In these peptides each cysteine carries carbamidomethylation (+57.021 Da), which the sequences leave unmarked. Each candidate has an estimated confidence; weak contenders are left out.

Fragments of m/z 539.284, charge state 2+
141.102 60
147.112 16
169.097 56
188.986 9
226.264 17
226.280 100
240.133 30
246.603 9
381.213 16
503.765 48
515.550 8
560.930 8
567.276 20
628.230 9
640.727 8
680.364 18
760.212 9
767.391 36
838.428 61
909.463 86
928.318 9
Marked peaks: y1 (147.112), y3 (381.213), y5 (567.276), y6 (680.364), y7 (767.391), y8 (838.428), y9 (909.463), y10^2 (503.765), b2 (169.097), b3 (240.133), a2 (141.102)
Possible peptides:
- APAASLADSFK	99%
Formula: C48H76N12O16
Calculated mass: 1076.5502 Da
Bond coverage: 8 of 10
From protein: Aconitate hydratase, mitochondrial (CHLRE_01g042750v5, A0A2K3E7I5)
Residues: 354-364
Organism: Chlamydomonas reinhardtii
Measured neutral mass: 1076.553 Da
Order not fixed by the main ion series: A7-D8, S9-F10

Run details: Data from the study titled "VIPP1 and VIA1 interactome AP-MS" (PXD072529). Organisms in this study: Synechocystis sp. PCC 6803 and Chlamydomonas reinhardtii. Recorded for this sample: extract: co-immunoprecipitation eluate, in-gel trypsin digest. Proteins were digested with trypsin. Frag. method: HCD.